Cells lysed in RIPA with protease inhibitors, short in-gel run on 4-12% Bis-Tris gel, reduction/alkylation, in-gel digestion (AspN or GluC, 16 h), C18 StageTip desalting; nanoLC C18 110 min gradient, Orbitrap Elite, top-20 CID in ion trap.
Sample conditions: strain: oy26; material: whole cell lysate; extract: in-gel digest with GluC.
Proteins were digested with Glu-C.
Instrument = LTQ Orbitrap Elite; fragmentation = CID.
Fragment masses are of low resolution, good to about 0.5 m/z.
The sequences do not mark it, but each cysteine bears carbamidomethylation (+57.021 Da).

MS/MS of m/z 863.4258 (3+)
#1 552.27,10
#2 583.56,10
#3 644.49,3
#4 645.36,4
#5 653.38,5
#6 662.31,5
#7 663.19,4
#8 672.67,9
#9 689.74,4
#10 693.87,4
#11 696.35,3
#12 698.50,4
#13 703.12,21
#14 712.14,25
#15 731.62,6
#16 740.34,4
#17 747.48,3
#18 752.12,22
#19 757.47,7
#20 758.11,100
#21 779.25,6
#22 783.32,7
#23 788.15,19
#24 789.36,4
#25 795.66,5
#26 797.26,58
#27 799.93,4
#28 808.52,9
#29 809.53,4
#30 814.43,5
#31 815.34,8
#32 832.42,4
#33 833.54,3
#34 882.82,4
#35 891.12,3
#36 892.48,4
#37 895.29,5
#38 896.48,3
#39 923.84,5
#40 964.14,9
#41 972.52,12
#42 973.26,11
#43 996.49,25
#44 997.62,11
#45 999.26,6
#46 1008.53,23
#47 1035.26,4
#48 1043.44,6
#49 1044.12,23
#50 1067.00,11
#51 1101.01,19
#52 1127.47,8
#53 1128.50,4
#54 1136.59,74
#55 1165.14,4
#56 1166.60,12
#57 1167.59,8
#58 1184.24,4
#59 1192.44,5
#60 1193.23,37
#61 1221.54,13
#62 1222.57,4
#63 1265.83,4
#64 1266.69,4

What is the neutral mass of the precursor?
(m/z − 1.00728) × 3 = 2587.256 Da.

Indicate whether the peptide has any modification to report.
No, none to report.

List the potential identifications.
* HEWVKVDGDVGTVGITSYAANALGE	99%

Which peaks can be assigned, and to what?
  645.36 y7
  808.52 y8
  895.29 y9
  996.49 y10
  1166.60 y12
  552.27 b4
  583.56 b10^2
  712.14 b13^2
  740.34 b14^2
  797.26 b15^2
  891.12 b17^2
  972.52 b18^2
  672.67 b19^3
  1101.01 b21^2
  758.11 b22^3
  1221.54 b24^2
  703.12 b13-H2O^2
  788.15 b15-H2O^2
  1127.47 b22-H2O^2 or b22-NH3^2
  809.53 y8 isotope
  896.48 y9 isotope
  997.62 y10 isotope
  1167.59 y12 isotope

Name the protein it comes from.
Putative glycine cleavage system H protein, mitochondrial (gcv3, Q9HDV9), residues 51 to 75.

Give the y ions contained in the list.
y7, y8, y9, y10 and y12.

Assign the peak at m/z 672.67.
m/z 672.67 represents b19^3, namely the first 19 residues (HEWVKVDGDVGTVGITSYA), charge 3+.

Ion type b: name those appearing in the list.
b4, b10, b13, b14, b15, b17, b18, b19, b21, b22 and b24.